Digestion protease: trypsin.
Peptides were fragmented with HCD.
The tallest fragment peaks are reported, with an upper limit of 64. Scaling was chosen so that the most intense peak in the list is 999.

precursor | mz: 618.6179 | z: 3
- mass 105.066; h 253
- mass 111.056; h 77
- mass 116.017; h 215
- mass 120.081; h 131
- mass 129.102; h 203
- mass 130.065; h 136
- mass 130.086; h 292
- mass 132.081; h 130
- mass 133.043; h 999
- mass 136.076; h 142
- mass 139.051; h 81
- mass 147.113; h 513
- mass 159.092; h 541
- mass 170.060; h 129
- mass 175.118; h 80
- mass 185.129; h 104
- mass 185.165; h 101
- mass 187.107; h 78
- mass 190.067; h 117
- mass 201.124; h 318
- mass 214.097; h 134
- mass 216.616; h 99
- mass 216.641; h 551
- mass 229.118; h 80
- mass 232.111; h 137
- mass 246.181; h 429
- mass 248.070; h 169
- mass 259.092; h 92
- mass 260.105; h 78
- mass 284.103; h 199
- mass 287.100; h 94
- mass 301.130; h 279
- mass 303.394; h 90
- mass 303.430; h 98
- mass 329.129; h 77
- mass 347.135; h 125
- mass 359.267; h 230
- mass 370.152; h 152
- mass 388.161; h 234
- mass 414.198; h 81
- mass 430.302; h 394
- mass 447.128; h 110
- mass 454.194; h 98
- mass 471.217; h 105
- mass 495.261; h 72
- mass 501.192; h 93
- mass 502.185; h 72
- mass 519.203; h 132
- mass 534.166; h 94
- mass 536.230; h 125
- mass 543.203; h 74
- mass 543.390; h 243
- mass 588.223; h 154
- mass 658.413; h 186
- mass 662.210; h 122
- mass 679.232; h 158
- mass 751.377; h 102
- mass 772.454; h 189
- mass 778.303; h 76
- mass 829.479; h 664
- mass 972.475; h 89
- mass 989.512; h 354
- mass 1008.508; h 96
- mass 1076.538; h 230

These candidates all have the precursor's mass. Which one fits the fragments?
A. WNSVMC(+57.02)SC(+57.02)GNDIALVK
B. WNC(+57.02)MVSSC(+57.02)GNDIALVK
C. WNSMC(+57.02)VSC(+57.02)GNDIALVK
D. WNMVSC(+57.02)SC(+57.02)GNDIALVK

It's C: WNSMC(+57.02)VSC(+57.02)GNDIALVK.

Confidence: firm
Ions assigned: y1-H2O 129.102, y1-NH3 130.086, imm(C(cam)) 133.043, y1 147.113, imm(W) 159.092, int IA 185.129, int VS 187.107, int DI-CO 201.124, int DI 229.118, int C(+57.02)V-CO 232.111, y2 246.181, int SC(+57.02) 248.070, int C(+57.02)V 260.105, b2-NH3 284.103, int GND 287.100, b2 301.130, y3 359.267, b3-H2O 370.152, b3 388.161, int NDIA 414.198, y4 430.302, int C(+57.02)GND 447.128, y9 2+ 495.261, b4-H2O 501.192, b4 519.203, y5 543.390, y6 658.413, b5-NH3 662.210, b5 679.232, y7 772.454, b6 778.303, y8 829.479, y9-NH3 972.475, y9 989.512, y10 1076.538